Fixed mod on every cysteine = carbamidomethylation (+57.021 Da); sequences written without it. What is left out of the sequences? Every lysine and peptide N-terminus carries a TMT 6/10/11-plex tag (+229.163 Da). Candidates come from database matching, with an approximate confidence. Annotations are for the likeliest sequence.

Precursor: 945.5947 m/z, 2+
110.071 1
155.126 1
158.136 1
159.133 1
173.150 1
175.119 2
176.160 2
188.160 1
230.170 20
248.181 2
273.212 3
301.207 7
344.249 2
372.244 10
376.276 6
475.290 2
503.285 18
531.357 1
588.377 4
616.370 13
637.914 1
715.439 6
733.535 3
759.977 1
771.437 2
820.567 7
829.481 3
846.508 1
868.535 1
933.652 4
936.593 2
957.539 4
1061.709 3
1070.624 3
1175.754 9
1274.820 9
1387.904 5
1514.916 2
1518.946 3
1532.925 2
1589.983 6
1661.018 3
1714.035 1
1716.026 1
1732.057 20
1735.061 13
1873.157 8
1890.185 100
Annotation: {"y1 +K": 376.276, "y2 +K": 733.535, "y3 +S": 820.567, "y4 +L": 933.652, "y5 +Q": 1061.709, "y5 2+": 531.357, "y6 +N": 1175.754, "y6 2+": 588.377, "y7 +V": 1274.820, "y7 2+": 637.914, "y8 +I": 1387.904, "y9 +M": 1518.946, "y9 2+": 759.977, "y10 +A": 1589.983, "b1 +A": 301.207, "b2 +A": 372.244, "b3 +M": 503.285, "b4 +I": 616.370, "b5 +V": 715.439, "b6 +N": 829.481, "b7 +Q": 957.539, "b8 +L": 1070.624, "b10 +SK": 1514.916, "a1": 273.212, "a2": 344.249, "a3": 475.290, "prec-H2O 2+": 936.593, "prec": 1890.185, "whole tag": 230.170}
First choice: AAMIVNQLSKK
Match probability: 0.99
Not ruled out: n/a
Modifications: only the fixed ones; Formula: C76[13C]12H155N18[15N]3O21S; Calculated mass: 1889.1741 Da; Explained intensity: 80%; Cleavages seen: 10 of 10; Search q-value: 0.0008; Organism: Homo sapiens; Neutral mass: 1889.175 Da; Residues whose order the peaks leave open: none

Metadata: The sample material stems from Homo sapiens. Experimental condition: material: esophageal biopsy; multiplexed: Barrett's esophagus, paired adjacent normal and non-Barrett's control biopsies. Digestion was done with trypsin. These spectra were measured on Q Exactive HF-X. These are deconvoluted peaks, so an ion of higher charge, the precursor included, can appear at its 1+ m/z.